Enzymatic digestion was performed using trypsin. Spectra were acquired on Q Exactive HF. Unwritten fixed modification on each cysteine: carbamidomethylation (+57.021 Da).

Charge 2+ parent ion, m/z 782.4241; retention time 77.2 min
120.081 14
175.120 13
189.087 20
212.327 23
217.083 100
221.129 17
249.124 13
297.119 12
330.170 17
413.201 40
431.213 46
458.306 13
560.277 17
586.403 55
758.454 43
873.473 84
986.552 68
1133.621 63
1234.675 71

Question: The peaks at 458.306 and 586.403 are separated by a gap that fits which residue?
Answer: The spacing comes out at 128.097. That corresponds to lysine (K), residue mass 128.095.

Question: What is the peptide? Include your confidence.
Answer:
1. SEITFIDGDKGILR - 0.99

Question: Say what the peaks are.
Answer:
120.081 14 immonium F
175.120 13 y1
189.087 20 a2
212.327 23 n/a
217.083 100 b2
221.129 17 internal TF-CO
249.124 13 internal TF
297.119 12 n/a
330.170 17 b3
413.201 40 b4-H2O
431.213 46 b4
458.306 13 y4
560.277 17 b5-H2O
586.403 55 y5
758.454 43 y7
873.473 84 y8
986.552 68 y9
1133.621 63 y10
1234.675 71 y11

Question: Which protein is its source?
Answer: Citrate synthase (gltA, A0A4Y4BAI9, Microbacterium maritypicum), residues 79 to 92 (shared; other genes: 2).

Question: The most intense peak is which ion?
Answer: What appears at m/z 217.083 is b2, namely the first 2 residues (SE), charge 1+.